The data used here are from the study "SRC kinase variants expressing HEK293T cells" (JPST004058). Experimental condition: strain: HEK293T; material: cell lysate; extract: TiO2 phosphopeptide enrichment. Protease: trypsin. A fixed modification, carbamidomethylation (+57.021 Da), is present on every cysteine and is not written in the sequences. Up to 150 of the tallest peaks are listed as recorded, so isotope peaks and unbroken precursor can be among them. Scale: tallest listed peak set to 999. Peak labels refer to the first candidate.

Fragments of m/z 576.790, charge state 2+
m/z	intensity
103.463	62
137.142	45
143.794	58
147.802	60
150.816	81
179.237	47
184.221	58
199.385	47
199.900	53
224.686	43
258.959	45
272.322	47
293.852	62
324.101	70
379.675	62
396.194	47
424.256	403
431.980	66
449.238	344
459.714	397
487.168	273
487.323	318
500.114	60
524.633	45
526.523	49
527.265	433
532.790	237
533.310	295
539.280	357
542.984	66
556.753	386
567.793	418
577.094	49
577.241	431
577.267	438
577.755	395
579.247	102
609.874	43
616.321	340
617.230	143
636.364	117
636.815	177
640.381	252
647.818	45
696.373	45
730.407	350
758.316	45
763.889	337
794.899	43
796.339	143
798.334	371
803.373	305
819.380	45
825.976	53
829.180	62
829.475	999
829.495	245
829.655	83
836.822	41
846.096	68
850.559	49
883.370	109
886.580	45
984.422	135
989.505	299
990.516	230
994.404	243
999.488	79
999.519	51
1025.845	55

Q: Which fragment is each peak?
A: 324.101 (b2), 487.323 (y4), 730.407 (y6), 829.475 (y7), 989.505 (y8), 990.516 (y8 iso1)

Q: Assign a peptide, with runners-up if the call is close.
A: {"YCVDQNLLK": "very strong, 98%"}

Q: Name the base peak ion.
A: The peak at m/z 829.475 is assigned to y7, which represents the last 7 residues (VDQNLLK), charge 1+.

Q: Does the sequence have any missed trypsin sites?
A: It has none.

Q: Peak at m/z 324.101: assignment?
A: m/z 324.101 is assigned as b2, that is, the first 2 residues (YC), charge 1+.